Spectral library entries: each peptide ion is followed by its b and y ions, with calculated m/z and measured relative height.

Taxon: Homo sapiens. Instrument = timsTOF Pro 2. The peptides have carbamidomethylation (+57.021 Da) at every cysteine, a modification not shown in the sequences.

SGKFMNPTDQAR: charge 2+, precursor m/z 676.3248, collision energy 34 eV
374.215 41 y(3)
420.224 40 b(4)
489.242 7 y(4)
551.265 56 b(5)
590.289 31 y(5)
665.308 32 b(6)
687.342 100 y(6)
801.385 40 y(7)
932.425 31 y(8)
978.435 7 b(9)
1079.494 16 y(9)

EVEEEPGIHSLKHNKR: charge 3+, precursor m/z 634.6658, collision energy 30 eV
417.257 9 y(3)
441.767 20 y(7)++
510.297 18 y(8)++
554.316 20 y(4)
566.839 44 y(9)++
595.349 28 y(10)++
643.876 100 y(11)++
682.411 32 y(5)
708.397 35 y(12)++
772.918 18 y(13)++
795.495 18 y(6)
837.440 22 y(14)++
864.439 20 b(15)++
882.527 18 y(7)

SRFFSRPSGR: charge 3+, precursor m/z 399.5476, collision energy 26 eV
244.140 31 b(2)
319.172 47 y(3)
330.183 78 y(6)++
391.209 82 b(3)
403.717 48 y(7)++
416.225 100 y(4)
477.251 95 y(8)++
483.251 25 b(8)++
538.277 27 b(4)
555.302 10 y(9)++
625.309 67 b(5)

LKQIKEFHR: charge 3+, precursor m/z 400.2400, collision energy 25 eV
312.178 64 y(2)
358.696 24 y(5)++
370.245 66 b(3)
370.737 53 b(6)++
459.246 74 y(3)
479.267 27 y(7)++
483.329 12 b(4)
543.314 84 y(8)++
588.289 100 y(4)
716.384 86 y(5)
829.468 77 y(6)
957.526 44 y(7)

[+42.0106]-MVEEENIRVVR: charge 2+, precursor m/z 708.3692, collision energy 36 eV
273.127 73 b(2)
274.187 50 y(2)
373.256 46 y(3)
402.169 94 b(3)
529.357 40 y(4)
531.212 100 b(4)
642.441 21 y(5)
756.484 42 y(6)
885.526 44 y(7)
887.382 71 b(7)
1043.483 21 b(8)
1142.551 21 b(9)
1241.620 46 b(10)

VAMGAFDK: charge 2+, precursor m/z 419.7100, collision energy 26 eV
262.140 50 y(2)
359.175 54 b(4)
409.208 89 y(3)
480.245 46 y(4)
537.267 67 y(5)
668.307 100 y(6)
739.344 38 y(7)

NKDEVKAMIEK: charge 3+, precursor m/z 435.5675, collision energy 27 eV
243.145 12 b(2)
276.155 49 y(2)
296.162 20 y(5)++
358.172 39 b(3)
360.210 44 y(6)++
389.239 75 y(3)
458.731 40 b(8)++
474.265 52 y(8)++
487.215 13 b(4)
520.280 46 y(4)
531.779 48 y(9)++
586.283 45 b(5)
591.317 100 y(5)
595.826 49 y(10)++
719.412 63 y(6)
818.480 45 y(7)
916.456 19 b(8)
1029.540 10 b(9)
1062.550 10 y(9)